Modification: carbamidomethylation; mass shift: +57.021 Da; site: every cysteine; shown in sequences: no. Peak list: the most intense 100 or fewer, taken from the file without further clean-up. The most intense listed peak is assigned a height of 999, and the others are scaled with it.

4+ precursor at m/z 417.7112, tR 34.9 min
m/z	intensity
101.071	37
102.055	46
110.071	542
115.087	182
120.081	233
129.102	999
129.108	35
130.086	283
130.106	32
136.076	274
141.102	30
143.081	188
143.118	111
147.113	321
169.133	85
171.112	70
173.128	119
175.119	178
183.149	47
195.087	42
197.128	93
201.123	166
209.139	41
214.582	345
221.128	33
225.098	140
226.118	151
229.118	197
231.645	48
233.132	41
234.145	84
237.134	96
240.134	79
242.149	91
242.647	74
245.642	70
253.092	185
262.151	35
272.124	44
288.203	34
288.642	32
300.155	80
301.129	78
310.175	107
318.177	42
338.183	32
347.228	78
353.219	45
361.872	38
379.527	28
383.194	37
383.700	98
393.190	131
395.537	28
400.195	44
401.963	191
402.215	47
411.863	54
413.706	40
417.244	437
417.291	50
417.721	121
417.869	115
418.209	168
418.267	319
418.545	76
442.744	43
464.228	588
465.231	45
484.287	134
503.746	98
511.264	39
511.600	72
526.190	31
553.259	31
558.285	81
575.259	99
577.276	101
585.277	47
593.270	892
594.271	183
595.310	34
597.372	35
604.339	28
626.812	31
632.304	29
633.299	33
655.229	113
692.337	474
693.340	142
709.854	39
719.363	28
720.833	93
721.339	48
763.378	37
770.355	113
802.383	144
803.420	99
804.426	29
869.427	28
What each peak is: 102.055 (immonium E), 110.071 (immonium H), 129.102 (y1-H2O), 130.086 (y1-NH3), 130.106 (y1-H2O 13C), 136.076 (immonium Y), 147.113 (y1), 272.124 (internal-VGD), 288.642 (y4++), 310.175 (y2), 383.194 (b4-NH3), 400.195 (internal-VYH), 503.746 (y8++), 585.277 (y9++), 633.299 (y5), 720.833 (y12++), 721.339 (y12++ 13C), 770.355 (y6), 869.427 (y7)
Suggested sequence: KVGDVYHVHGHEYK
Match confidence: 0.99
Calculated monoisotopic mass: 1666.8216 Da
Precursor mass error: -3.5 ppm
Share of listed intensity explained: 26%
Bond coverage: 9 of 13
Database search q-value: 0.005

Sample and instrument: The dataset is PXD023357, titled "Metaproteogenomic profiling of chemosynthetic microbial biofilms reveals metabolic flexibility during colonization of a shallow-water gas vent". The sample: organism: microbial mat metagenome (Epsilon- and Gammaproteobacteria); material: filamentous microbial biofilm; setting: shallow-water marine gas vent, about 3 m depth; extract: total protein, Laemmli buffer and urea, in-gel trypsin digest; method: label-free nanoLC-MS/MS, C18, Q Exactive HF, data-dependent acquisition. The digest was prepared with trypsin.